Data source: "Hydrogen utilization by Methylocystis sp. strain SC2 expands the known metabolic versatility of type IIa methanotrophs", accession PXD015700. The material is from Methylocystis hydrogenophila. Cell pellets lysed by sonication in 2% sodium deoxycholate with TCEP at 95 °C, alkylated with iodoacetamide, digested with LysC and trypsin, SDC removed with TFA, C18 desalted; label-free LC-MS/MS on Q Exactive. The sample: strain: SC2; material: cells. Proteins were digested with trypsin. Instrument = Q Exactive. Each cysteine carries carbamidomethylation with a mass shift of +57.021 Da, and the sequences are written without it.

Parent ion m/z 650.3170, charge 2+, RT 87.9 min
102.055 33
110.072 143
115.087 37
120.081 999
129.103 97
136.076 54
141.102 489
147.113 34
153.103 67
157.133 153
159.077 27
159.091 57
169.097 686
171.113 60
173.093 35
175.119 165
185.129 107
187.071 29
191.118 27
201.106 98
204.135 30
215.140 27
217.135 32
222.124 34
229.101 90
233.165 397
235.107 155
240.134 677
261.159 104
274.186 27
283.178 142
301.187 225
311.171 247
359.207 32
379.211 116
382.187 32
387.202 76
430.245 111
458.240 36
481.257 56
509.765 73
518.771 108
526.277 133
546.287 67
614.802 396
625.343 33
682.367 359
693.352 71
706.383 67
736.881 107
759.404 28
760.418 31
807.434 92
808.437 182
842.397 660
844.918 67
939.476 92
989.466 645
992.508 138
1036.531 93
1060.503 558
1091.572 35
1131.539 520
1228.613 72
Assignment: APAAFCGVFGFR, probability 99%
Modifications: only the fixed ones
Molecular formula: C61H86N16O14S
Calculated monoisotopic mass: 1298.6230 Da
Explained intensity: 66%
Bond coverage: 10 of 11
Labelled peaks: {"120.081": "imm(F)", "141.102": "a2", "169.097": "b2", "175.119": "y1", "222.124": "b3-H2O", "240.134": "b3", "283.178": "a4", "311.171": "b4", "379.211": "y3", "387.202": "internal PAAF", "430.245": "a5", "458.240": "b5", "526.277": "y4", "614.802": "y11^2", "625.343": "y5", "682.367": "y6", "842.397": "y7", "989.466": "y8", "1060.503": "y9", "1131.539": "y10"}